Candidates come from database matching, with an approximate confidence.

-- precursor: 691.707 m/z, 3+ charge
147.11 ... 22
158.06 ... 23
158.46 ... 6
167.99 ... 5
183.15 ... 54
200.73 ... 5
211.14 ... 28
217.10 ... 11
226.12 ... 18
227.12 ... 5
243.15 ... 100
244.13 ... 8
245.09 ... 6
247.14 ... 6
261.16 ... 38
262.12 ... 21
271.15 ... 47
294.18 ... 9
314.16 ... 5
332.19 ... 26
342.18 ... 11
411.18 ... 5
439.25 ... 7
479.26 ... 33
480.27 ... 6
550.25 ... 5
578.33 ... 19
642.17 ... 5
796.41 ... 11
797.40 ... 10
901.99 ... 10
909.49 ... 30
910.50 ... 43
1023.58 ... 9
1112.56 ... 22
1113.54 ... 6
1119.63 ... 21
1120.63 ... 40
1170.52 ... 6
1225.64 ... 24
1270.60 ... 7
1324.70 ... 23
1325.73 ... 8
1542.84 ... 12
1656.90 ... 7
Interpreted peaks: 147.11 [y1]; 158.06 [b1]; 243.15 [a2]; 244.13 [y2-NH3]; 247.14 [internal-VF]; 261.16 [y2]; 271.15 [b2]; 332.19 [y3]; 342.18 [b3]; 479.26 [y4]; 550.25 [b9^2]; 578.33 [y5]; 901.99 [y16^2]
Matches: {"[Delta:H(2)C(2)]-MLAEDELRDAVLLVFANK": "90%"}
Modified residues: an acetaldehyde adduct on the N-terminus
Theoretical neutral mass: 2072.0976 Da
Intensity explained: 42%
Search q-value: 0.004
Neutral mass: 2072.099 Da

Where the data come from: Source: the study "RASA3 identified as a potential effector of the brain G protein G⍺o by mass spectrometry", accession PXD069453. Sample from Mus musculus. Sample conditions: material: whole brain lysate immunoprecipitate; treatment: anti-Gαo IP, GTPγS; dose: 100 µM nucleotide; extract: gel plug in-gel tryptic digest. The enzyme used for digestion was trypsin. Setup: Q Exactive Plus, HCD.